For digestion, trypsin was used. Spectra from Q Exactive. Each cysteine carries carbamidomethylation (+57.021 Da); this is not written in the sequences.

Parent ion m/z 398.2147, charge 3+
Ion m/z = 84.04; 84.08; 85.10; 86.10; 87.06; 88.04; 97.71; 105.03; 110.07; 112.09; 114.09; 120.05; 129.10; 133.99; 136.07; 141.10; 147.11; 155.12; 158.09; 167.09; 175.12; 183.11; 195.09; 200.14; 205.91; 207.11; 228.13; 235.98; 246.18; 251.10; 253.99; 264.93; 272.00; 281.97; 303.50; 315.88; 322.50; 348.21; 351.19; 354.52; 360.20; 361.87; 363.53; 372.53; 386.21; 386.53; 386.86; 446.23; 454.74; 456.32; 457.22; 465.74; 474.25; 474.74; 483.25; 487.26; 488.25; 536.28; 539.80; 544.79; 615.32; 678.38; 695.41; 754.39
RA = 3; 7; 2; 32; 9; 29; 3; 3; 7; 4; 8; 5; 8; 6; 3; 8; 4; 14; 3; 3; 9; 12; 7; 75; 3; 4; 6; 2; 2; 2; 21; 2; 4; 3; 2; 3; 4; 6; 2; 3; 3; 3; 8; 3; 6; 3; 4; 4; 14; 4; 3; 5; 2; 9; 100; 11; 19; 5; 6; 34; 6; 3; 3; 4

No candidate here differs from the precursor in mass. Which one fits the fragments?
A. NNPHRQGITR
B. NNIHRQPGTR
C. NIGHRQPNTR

The answer is C, NIGHRQPNTR. In terms of matched b and y ions, the counts are 2 for A, 2 for B and 8 for C.

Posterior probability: 0.99
Fragment matches:
483.25	y_8^2+
200.14	a_2
86.10	Imm-L/I
454.74	y_7^2+
487.26	y_4
474.74	y_8-NH3^2+
87.06	a_1
175.12	y_1
195.09	internal GH
110.07	Imm-H
539.80	y_9^2+
228.13	b_2
615.32	y_5
386.21	y_6^2+
322.50	y_8^3+
446.23	y_7-NH3^2+
112.09	Imm-R-NH3
754.39	y_6-NH3
84.04	Imm-Q-NH3
167.09	internal GH-CO
158.09	y_1-NH3
360.20	y_9^3+
474.25	y_8-H2O^2+
303.50	y_7^3+
351.19	internal GHR